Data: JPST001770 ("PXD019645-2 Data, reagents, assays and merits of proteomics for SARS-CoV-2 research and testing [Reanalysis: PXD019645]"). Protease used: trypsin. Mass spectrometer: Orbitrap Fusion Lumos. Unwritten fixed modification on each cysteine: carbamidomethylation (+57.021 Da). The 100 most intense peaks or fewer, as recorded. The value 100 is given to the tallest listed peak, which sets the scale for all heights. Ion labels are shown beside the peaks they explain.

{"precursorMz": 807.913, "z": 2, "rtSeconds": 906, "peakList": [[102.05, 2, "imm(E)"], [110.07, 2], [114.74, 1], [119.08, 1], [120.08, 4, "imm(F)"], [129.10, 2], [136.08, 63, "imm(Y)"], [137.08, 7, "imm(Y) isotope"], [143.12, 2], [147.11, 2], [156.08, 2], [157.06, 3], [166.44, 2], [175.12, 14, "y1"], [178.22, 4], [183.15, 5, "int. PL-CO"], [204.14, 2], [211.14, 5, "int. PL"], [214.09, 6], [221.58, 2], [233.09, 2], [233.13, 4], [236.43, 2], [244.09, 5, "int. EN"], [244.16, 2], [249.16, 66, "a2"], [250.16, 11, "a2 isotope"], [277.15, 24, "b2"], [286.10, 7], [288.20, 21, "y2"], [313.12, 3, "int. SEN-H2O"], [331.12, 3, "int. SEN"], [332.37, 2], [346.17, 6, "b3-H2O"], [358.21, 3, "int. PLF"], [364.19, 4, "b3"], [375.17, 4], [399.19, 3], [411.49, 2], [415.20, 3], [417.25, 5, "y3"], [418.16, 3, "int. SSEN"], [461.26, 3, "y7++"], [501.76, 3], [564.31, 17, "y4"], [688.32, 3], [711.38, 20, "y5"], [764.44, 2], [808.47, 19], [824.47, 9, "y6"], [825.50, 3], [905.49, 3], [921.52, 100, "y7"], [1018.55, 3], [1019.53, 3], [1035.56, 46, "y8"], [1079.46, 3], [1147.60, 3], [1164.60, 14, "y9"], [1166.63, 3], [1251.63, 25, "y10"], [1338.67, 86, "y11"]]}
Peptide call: YLSSENPLFFELR [confident]
Explained intensity: 84% | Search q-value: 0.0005 | Neutral mass: 1613.811 Da | Order taken from the database: Y1-L2